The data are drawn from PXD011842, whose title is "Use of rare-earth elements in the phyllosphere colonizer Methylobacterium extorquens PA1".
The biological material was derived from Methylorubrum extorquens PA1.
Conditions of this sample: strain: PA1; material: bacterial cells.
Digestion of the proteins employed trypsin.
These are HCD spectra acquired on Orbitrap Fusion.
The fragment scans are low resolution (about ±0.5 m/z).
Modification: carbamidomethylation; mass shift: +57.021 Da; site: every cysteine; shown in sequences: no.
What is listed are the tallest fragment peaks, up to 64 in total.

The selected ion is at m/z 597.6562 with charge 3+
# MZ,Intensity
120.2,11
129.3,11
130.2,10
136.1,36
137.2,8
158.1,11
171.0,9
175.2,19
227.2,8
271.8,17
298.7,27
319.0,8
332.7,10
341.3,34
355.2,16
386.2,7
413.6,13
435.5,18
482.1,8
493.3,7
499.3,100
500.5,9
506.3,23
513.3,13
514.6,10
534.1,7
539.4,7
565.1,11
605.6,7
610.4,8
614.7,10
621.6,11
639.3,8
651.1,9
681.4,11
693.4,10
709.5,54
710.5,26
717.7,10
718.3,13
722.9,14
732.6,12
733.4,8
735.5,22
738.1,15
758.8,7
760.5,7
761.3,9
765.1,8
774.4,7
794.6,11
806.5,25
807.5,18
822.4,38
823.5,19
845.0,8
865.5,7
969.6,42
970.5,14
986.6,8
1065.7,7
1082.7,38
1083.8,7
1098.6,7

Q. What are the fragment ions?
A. 120.2 is F immonium; 129.3 is a(1); 136.1 is Y immonium; 175.2 is y(1); 298.7 is b(5)^2+; 355.2 is b(6)^2+; 435.5 is y(3); 493.3 is b(8)^2+; 499.3 is b(4); 506.3 is y(4); 709.5 is b(6); 710.5 is b(6) iso1; 735.5 is y(6); 806.5 is y(7); 822.4 is b(7); 823.5 is b(7) iso1; 969.6 is y(8); 970.5 is y(8) iso1; 1065.7 is y(9)-17; 1082.7 is y(9); 1083.8 is y(9) iso1

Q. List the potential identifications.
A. RLDNPIIYANDAFLR (prob. 0.99)

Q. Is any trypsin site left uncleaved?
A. 1 missed, following R1.

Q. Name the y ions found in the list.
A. y1, y3, y4, y6, y7, y8 and y9.

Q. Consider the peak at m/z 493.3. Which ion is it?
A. The signal at m/z 493.3 corresponds to b(8)^2+, namely the first 8 residues (RLDNPIIY), charge 2+.